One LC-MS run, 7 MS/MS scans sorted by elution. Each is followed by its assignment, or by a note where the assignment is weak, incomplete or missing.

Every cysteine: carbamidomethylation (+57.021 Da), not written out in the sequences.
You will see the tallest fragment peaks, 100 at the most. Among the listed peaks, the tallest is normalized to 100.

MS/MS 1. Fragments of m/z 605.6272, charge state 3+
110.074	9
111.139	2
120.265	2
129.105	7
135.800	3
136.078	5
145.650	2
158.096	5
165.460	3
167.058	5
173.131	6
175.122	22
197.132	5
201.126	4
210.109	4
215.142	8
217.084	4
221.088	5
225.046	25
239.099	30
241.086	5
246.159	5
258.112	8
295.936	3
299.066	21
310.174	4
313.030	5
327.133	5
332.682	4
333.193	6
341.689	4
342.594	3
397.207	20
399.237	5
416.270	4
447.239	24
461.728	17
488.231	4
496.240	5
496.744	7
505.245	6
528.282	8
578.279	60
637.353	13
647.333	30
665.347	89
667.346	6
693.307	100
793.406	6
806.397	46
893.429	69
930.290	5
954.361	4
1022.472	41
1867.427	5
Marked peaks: 175.122 y1 +R, 246.159 y2 +A, 333.193 y3 +S, 447.239 y4 +N, 578.279 y5 +M, 693.307 y6 +D, 806.397 y7 +L, 893.429 y8 +S, 1022.472 y9 +E, 158.096 y1-NH3, 173.131 int SL-CO, 201.126 int SL, 217.084 int ES, 258.112 int QE, 110.074 imm H
Proposed peptides:
- RIKEHQESLDMNSAR as its M+1 isotope, 65%
- RIKEHQ[+0.9840]ESLDMNSAR, 20%

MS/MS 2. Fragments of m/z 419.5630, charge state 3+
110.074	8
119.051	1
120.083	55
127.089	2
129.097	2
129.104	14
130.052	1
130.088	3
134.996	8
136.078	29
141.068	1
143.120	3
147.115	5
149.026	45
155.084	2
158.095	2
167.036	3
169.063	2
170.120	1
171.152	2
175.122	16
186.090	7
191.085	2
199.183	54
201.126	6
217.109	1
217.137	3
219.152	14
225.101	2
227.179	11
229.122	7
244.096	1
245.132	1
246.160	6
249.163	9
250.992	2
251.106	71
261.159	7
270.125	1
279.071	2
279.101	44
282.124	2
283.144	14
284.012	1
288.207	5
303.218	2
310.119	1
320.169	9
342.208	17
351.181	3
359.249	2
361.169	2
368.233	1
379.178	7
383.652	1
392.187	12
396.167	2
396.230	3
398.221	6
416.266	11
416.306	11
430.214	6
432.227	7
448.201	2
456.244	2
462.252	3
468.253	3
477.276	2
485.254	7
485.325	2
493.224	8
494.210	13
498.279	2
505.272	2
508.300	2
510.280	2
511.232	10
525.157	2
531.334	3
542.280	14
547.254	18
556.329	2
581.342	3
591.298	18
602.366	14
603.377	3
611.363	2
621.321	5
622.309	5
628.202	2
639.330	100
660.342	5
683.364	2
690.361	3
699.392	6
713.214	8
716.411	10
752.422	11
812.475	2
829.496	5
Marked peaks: 147.115 y1 +K, 261.159 y2 +N, 398.221 y3 +H, 485.254 y4 +S, 542.280 y5 +G, 639.330 y6 +P, 320.169 y6 2+, 752.422 y7 +L, 227.179 b2 +LI, 342.208 b3 +D, 505.272 b4 +Y, 129.104 y1-H2O, 130.088 y1-NH3, 621.321 y6-H2O, 622.309 y6-NH3, 199.183 a2, 477.276 a4, 282.124 int GSH, 379.178 int PGSH, 392.187 int IDY, 396.167 int GSHN, 493.224 int PGSHN, 110.074 imm H, 136.078 imm Y
Proposed peptides:
- LIDYLPGSHNK, 99%

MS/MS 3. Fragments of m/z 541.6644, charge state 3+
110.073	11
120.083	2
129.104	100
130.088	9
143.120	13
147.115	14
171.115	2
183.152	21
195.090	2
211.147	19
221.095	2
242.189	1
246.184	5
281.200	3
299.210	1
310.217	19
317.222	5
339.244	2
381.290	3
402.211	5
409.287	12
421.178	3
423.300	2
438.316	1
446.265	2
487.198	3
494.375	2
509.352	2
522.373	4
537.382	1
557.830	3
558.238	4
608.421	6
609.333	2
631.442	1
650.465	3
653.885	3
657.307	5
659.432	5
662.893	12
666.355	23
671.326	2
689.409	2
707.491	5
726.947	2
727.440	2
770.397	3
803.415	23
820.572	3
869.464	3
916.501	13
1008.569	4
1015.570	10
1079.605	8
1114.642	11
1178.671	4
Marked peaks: 147.115 y1 +K, 246.184 y2 +V, 317.222 y3 +A, 446.265 y4 +E, 609.333 y5 +Y, 666.355 y6 +G, 803.415 y7 +H, 402.211 y7 2+, 916.501 y8 +L, 1015.570 y9 +V, 1114.642 y10 +V, 662.893 y12 2+ +PI, 726.947 y13 2+ +K, 171.115 b2 +GL, 299.210 b3 +K, 509.352 b5 +PI, 608.421 b6 +V, 707.491 b7 +V, 820.572 b8 +L, 653.885 b12 2+, 689.409 b13 2+ +A, 129.104 y1-H2O, 130.088 y1-NH3, 281.200 b3-H2O, 143.120 a2, 183.152 int PI-CO, 195.090 int HG, 211.147 int PI, 221.095 int GY, 242.189 int LK, 310.217 int PIV, 339.244 int LKP, 409.287 int PIVV, 421.178 int GYEA, 438.316 int KPIV, 487.198 int HGYE, 522.373 int PIVVL, 659.432 int PIVVLH, 110.073 imm H
Proposed peptides:
- GLKPIVVLHGYEAVK, 99%

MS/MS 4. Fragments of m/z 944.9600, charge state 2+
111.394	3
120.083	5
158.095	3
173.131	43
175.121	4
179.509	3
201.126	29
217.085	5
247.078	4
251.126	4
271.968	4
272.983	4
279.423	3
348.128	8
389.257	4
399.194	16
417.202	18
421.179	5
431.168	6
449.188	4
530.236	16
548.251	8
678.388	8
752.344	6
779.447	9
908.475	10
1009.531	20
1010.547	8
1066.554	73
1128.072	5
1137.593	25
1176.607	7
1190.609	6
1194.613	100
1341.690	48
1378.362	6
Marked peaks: 175.121 y1 +R, 389.257 y3 +TL, 678.388 y6 +TST, 908.475 y8 +ET, 1009.531 y9 +T, 1066.554 y10 +G, 1137.593 y11 +A, 1194.613 y12 +G, 1341.690 y13 +F, 201.126 b2 +TV, 417.202 b4 +TD, 548.251 b5 +M, 752.344 b7 +FG, 158.095 y1-NH3, 1176.607 y12-H2O, 399.194 b4-H2O, 530.236 b5-H2O, 173.131 a2, 217.085 int TD, 247.078 int DM, 348.128 int TDM, 120.083 imm F
Proposed peptides:
- TVTDMFGAGTETTSTTLR, 99%

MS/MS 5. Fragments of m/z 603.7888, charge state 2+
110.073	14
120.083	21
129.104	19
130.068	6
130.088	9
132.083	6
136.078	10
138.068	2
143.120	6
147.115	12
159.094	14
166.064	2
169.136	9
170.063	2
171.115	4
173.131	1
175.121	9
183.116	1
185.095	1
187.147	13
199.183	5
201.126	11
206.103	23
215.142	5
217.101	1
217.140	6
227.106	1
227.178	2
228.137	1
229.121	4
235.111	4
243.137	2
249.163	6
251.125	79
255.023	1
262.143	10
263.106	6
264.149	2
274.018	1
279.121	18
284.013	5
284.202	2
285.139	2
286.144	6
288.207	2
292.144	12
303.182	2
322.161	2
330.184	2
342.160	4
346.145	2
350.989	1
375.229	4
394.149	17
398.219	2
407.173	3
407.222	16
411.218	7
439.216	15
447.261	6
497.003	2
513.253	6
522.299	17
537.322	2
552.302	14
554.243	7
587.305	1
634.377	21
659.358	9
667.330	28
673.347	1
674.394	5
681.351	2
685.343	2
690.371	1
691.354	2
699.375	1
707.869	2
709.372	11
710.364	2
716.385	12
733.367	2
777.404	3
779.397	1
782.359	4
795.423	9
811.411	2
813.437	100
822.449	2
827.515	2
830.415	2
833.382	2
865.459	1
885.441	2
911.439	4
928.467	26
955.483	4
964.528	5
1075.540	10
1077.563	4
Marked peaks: 147.115 y1 +K, 262.143 y2 +D, 375.229 y3 +L, 522.299 y4 +F, 659.358 y5 +H, 330.184 y5 2+, 716.385 y6 +G, 813.437 y7 +P, 407.222 y7 2+, 928.467 y8 +D, 1075.540 y9 +F, 279.121 b2 +MF, 394.149 b3 +D, 129.104 y1-H2O, 130.088 y1-NH3, 795.423 y7-H2O, 398.219 y7-H2O 2+, 911.439 y8-NH3, 251.125 a2, 201.126 int LD-CO, 229.121 int LD, 235.111 int FD-CO, 263.106 int FD, 285.139 int HF, 292.144 int PGH, 342.160 int GHF, 407.173 int DPGH, 439.216 int PGHF, 513.253 int HFLD, 552.302 int PGHFL, 667.330 int PGHFLD, 110.073 imm H, 120.083 imm F
Proposed peptides:
- MFDPGHFLDK, 99%

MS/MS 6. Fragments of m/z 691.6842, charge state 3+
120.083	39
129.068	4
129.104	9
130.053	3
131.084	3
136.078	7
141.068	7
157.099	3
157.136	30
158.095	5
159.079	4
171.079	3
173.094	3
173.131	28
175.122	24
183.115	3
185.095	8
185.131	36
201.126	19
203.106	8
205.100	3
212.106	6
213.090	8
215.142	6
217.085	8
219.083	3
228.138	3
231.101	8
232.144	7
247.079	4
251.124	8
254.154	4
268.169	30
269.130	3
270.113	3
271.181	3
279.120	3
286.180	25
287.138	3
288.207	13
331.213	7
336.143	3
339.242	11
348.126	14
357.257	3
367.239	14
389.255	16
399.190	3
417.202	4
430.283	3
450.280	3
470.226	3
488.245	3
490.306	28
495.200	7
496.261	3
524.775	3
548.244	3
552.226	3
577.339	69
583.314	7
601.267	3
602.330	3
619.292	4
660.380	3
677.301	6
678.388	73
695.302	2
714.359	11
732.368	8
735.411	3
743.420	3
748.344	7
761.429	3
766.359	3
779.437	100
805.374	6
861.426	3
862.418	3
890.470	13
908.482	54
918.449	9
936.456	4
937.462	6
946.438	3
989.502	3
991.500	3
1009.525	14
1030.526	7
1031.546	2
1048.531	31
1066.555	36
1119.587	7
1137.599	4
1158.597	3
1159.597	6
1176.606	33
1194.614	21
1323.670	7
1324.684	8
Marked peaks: 175.122 y1 +R, 288.207 y2 +L, 389.255 y3 +T, 490.306 y4 +T, 577.339 y5 +S, 678.388 y6 +T, 779.437 y7 +T, 908.482 y8 +E, 1009.525 y9 +T, 1066.555 y10 +G, 1137.599 y11 +A, 158.095 y1-NH3, 271.181 y2-NH3, 660.380 y6-H2O, 761.429 y7-H2O, 890.470 y8-H2O, 496.261 y9-H2O 2+, 524.775 y10-H2O 2+, 1119.587 y11-H2O, 129.068 int AG, 131.084 int GT-CO, 141.068 int GT-H2O, 159.079 int GT, 173.131 int TV-CO, 183.115 int TV-H2O, 185.095 int TT-H2O, 201.126 int TV, 203.106 int TT, 213.090 int TE-H2O, 215.142 int TL, 231.101 int TE, 120.083 imm F
Proposed peptides:
- [+43.0058]-VTVADLFFAGTETTSTTLR, 90%

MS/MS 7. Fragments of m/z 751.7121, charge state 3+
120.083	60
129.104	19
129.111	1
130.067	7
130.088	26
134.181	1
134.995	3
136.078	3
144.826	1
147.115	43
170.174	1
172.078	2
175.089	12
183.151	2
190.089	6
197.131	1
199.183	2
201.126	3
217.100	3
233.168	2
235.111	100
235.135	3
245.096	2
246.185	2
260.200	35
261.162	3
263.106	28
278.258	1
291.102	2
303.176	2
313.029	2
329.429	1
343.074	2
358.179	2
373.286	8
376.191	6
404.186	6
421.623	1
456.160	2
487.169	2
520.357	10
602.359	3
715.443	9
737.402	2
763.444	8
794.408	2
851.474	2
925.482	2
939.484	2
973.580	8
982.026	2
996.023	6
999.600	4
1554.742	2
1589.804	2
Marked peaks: 147.115 y1 +K, 260.200 y2 +I, 373.286 y3 +I, 520.357 y4 +F, 996.023 y17 2+, 263.106 b2 +[+42.0106]-YG, 129.104 y1-H2O, 130.088 y1-NH3, 245.096 b2-H2O, 235.111 a2, 233.168 int LF-CO, 261.162 int LF, 120.083 imm F, 136.078 imm Y
Proposed peptides:
- [+42.0106]-YGRTFTGCNGVFSMLFIIK, 90%

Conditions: The sample analysed here came from Homo sapiens. Method used for fragmentation: HCD.